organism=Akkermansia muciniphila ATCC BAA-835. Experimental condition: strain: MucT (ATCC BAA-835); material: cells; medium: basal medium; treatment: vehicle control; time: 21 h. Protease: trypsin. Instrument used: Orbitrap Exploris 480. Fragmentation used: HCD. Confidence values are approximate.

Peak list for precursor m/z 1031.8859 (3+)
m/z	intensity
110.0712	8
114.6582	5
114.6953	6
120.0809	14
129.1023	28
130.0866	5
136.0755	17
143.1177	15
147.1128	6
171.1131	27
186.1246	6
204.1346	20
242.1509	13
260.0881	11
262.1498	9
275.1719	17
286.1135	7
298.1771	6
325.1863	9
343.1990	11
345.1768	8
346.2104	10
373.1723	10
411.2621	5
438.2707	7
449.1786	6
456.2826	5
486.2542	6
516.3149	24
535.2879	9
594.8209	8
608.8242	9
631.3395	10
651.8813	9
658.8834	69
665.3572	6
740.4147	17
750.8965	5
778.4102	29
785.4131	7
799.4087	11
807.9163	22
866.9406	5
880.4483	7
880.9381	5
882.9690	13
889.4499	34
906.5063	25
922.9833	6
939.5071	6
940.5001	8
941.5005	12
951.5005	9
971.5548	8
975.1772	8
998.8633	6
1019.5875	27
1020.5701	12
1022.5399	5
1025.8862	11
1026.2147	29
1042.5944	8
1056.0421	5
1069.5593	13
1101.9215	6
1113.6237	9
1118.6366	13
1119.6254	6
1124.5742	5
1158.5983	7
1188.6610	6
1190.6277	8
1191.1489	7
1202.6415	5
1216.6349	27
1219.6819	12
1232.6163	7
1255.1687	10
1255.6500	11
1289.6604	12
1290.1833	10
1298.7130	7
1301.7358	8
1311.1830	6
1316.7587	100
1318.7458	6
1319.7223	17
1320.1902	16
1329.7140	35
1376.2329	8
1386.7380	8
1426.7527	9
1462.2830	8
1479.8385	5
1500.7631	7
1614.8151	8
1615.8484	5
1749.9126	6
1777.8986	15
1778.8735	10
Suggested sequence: VAATLEEARQFIGNNYPTVLKFDGLAAGK
Estimated confidence: very high, 99%
Mods: none; Theoretical neutral mass: 3092.6295 Da; Error: +2.1 ppm; Share of listed intensity explained: 75%; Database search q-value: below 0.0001; From protein: Phosphoribosylamine--glycine ligase (purD, B2UN65); Protein positions: 122-150; Organism: Akkermansia muciniphila; Neutral mass: 3092.636 Da; Residues the ladder does not order: P17-V19, G24-L25
Fragment annotation:
| m/z | ion |
|---|---|
| 1316.7587 | y13 |
| 658.8834 | y13++ |
| 1329.7140 | b12 |
| 889.4499 | b16++ |
| 778.4102 | y8 |
| 1026.2147 | prec-NH3+++ |
| 129.1023 | y1-H2O |
| 1216.6349 | b11 |
| 1019.5875 | y10 |
| 171.1131 | b2 |
| 906.5063 | y9 |
| 516.3149 | y6 |
| 807.9163 | b15++ |
| 204.1346 | y2 |
| 136.0755 | imm. Y |
| 275.1719 | y3 |
| 740.4147 | y14++ |
| 143.1177 | a2 |
| 1777.8986 | b16 |
| 120.0809 | imm. F |
| 882.9690 | y17++ |
| 242.1509 | b3 |
| 1069.5593 | b10 |
| 1289.6604 | b23++ |
| 941.5005 | b9 |
| 343.1990 | b4 |
| 1025.8862 | prec-H2O+++ |
| 799.4087 | b15-NH3++ |
| 346.2104 | y4 |
| 1255.1687 | y23++ |
| 631.3395 | y7 |
| 1426.7527 | y26++ |
| 535.2879 | b10++ |
| 325.1863 | b4-H2O |
| 951.5005 | y26+++ |
| 608.8242 | b11++ |
| 1190.6277 | y22++ |
| 1614.8151 | b15 |
| 1462.2830 | y27++ |
| 1376.2329 | y25++ |
| 1386.7380 | b13 |
| 975.1772 | y27+++ |
| 438.2707 | b5-H2O |
| 880.4483 | b16-H2O++ |
| 1500.7631 | b14 |
| 286.1135 | internal-GNN |
| 785.4131 | b8 |
| 665.3572 | b12++ |
| 147.1128 | y1 |
| 186.1246 | y2-H2O |
| 298.1771 | internal-PTV |
| 449.1786 | internal-GNNY |
| 1311.1830 | y24-NH3++ |
| 998.8633 | y28+++ |
| 939.5071 | y18++ |
| 456.2826 | b5 |
| 130.0866 | y1-NH3 |
| 880.9381 | b16-NH3++ |
| 1479.8385 | y14 |
| 411.2621 | internal-PTVL |
| 750.8965 | b14++ |